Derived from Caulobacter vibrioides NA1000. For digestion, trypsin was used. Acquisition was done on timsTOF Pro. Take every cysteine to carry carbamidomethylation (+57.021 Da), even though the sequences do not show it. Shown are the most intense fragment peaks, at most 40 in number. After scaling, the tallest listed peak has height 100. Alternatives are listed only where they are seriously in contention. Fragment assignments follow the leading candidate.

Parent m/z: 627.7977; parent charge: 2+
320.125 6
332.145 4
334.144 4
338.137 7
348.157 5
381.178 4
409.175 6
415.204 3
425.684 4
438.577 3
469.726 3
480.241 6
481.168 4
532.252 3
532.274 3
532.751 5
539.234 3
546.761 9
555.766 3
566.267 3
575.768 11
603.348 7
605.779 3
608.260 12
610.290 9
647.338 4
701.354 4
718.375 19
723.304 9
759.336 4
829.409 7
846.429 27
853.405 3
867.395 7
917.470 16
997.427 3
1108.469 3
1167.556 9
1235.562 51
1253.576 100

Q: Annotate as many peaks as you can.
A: 603.35 -> y5 | 718.38 -> y6 +D | 846.43 -> y7 +Q | 917.47 -> y8 +A | 1167.56 -> y10 +SY | 338.14 -> b3 +SSY | 409.18 -> b4 +A | 1108.47 -> b10 | 701.35 -> y6-NH3 | 829.41 -> y7-NH3 | 415.20 -> y7-NH3++ | 532.25 -> y9-NH3++ | 575.77 -> y10-NH3++ | 320.13 -> b3-H2O | 381.18 -> a4

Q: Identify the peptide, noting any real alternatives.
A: SSYAQDTNQLK
Confidence: very strong, 99%

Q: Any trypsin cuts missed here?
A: There are none.

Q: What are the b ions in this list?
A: b3, b4 and b10.

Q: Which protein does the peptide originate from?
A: TonB-dependent receptor (CCNA_03249, A0A0H3CBW4), residues 764 to 774; it is shared, with other genes numbering 1.